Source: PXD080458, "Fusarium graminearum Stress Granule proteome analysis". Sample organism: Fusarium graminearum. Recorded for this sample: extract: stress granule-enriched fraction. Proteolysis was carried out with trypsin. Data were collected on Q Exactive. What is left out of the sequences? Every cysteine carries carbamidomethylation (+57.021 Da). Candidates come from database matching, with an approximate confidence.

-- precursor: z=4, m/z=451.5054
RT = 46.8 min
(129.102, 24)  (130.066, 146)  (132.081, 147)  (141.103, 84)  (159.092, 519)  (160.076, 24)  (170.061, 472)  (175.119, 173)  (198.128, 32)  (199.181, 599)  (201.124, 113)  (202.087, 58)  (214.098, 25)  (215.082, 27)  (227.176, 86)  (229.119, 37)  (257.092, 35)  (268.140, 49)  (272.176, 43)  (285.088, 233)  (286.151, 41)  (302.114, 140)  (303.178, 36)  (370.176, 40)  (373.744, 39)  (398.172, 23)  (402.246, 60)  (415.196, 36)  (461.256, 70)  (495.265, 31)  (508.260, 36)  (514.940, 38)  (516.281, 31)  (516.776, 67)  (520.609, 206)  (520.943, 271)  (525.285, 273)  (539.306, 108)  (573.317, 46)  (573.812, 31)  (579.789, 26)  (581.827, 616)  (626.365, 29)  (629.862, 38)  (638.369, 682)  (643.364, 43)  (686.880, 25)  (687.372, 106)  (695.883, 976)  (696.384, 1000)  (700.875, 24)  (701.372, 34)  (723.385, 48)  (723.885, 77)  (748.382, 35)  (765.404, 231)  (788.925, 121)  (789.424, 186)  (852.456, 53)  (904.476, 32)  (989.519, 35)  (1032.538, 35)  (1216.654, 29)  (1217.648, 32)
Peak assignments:
mz,ion
696.384,y11^2+ iso1
695.883,y11^2+
638.369,y10^2+
581.827,y9^2+
199.181,a2
159.092,imm W
525.285,y8^2+
765.404,y6
789.424,y12^2+ iso1
175.119,y1
302.114,int WD
788.925,y12^2+
201.124,int DI-CO
539.306,y4
687.372,y11-NH3^2+
227.176,b2
461.256,y7^2+
516.776,y8-NH3^2+
402.246,y3
573.317,y9-NH3^2+
286.151,y2-NH3
629.862,y10-NH3^2+
229.119,int DI
303.178,y2
415.196,int IWD
748.382,y6-NH3
1032.538,y8-NH3
904.476,y7-NH3
516.281,y8-H2O^2+
686.880,y11-H2O^2+
Rank 1: LIWDIIQRPEHVQR (prob. 0.99)
Elemental formula: C82H131N25O21
Intensity explained: 72%
Backbone bonds with an ion: 11 of 13
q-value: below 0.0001
Protein's organism: Gibberella zeae
Precursor neutral mass: 1801.992 Da